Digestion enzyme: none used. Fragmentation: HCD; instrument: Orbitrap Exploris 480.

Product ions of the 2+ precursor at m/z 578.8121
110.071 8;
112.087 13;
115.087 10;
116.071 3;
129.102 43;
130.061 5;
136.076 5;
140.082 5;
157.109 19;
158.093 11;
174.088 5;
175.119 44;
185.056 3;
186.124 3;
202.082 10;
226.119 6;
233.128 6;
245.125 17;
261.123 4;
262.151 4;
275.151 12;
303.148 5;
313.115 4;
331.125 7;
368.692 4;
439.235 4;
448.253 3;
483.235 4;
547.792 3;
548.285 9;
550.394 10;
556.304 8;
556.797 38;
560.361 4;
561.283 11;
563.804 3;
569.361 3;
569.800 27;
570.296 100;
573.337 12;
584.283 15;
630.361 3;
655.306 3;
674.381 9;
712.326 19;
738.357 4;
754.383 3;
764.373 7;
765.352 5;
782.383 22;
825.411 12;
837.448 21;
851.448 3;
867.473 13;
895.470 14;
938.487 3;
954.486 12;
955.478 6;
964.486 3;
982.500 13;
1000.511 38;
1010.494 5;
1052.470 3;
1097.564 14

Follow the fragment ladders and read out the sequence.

The 2+ precursor ion, m/z 578.8121, has neutral mass 1155.610 Da.

In the y series, reading runs from the C-terminus and begins at water plus a proton (19.018):
y1 175.119: +156.101 = R
y2 262.151: +87.032 = S
y 573.337: +311.186 = an open gap
y 674.381: +101.044 = T
y 837.448: +163.067 = Y
y 1000.511: +163.063 = Y
Spacing between the final y ion and MH+: 156.11 = R

b series (read from the N-terminus; start 1.007, a proton):
b 483.235: +482.228 = an open gap
b 584.283: +101.048 = T
b 782.383: +198.100 = a gap consistent with P + T
b 895.470: +113.087 = L/I
b 982.500: +87.030 = S
Going from the last b ion to the whole peptide (MH+ minus water): 156.11 = R

Partial sequence: RYYT[gap 198.100]LSR. Read L as L or I.

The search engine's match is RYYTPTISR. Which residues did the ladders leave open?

198.100 Da is PT, whose residues add up to 198.100.
Whole peptide: calculated 1155.604 Da, measured 1155.610.

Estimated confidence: secure
Matched peaks: 175.119 = y1+; 262.151 = y2+; 573.337 = y5+; 674.381 = y6+; 837.448 = y7+; 1000.511 = y8+; 483.235 = b3+; 584.283 = b4+; 782.383 = b6+; 895.470 = b7+; 982.500 = b8+; 157.109 = y1-H2O+; 158.093 = y1-NH3+; 245.125 = y2-NH3+; 556.304 = y5-NH3+; 303.148 = b2-NH3+; 764.373 = b6-H2O+; 765.352 = b6-NH3+; 439.235 = b7-H2O++; 964.486 = b8-H2O+; 867.473 = a7+; 569.800 = p-H2O++; 570.296 = p-NH3++; 112.087 = immonium R-NH3; 136.076 = immonium Y
Looks chimeric with: NSELGSETRY (2+), giving 202.082 = b2+; 331.125 = b3+; 655.306 = y5+; 712.326 = y6+; 825.411 = y7+